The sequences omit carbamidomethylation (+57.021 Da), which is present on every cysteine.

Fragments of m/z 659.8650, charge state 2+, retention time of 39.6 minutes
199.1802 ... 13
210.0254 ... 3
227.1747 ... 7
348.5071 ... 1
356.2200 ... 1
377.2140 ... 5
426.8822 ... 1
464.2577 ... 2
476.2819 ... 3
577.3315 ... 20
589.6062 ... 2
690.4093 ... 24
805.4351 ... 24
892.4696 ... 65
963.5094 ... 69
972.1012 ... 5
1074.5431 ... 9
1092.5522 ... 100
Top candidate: LLEASDLTVTTR
Chance of being right: 0.99
Molecular formula: C56H99N15O21; Monoisotopic mass: 1317.7140 Da; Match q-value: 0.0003; Protein: non-specific serine/threonine protein kinase (pknB, A0AAI8ZFJ2); Position in protein: 515-526; Residues whose order the peaks leave open: T10-R12
Marked peaks: 377.2140 y3+ | 476.2819 y4+ | 577.3315 y5+ | 690.4093 y6+ | 805.4351 y7+ | 892.4696 y8+ | 963.5094 y9+ | 1092.5522 y10+ | 227.1747 b2+ | 356.2200 b3+ | 1074.5431 y10-H2O+ | 199.1802 a2+

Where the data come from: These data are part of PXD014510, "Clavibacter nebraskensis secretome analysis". The material is from Clavibacter nebraskensis NCPPB 2581. Secretomes of a highly aggressive and a weakly aggressive Clavibacter nebraskensis strain were compared after growth in host (corn) and non-host (tomato) xylem sap. The design crosses two strains with two xylem sap media, with biological replicates, analysed by bottom-up proteomics. The sample: material: bacterial secretome; strain: DOAB232 (weakly aggressive); medium: tomato xylem sap (non-host). The peptides come from proteins digested with trypsin. The experiment used Q Exactive as its mass spectrometer.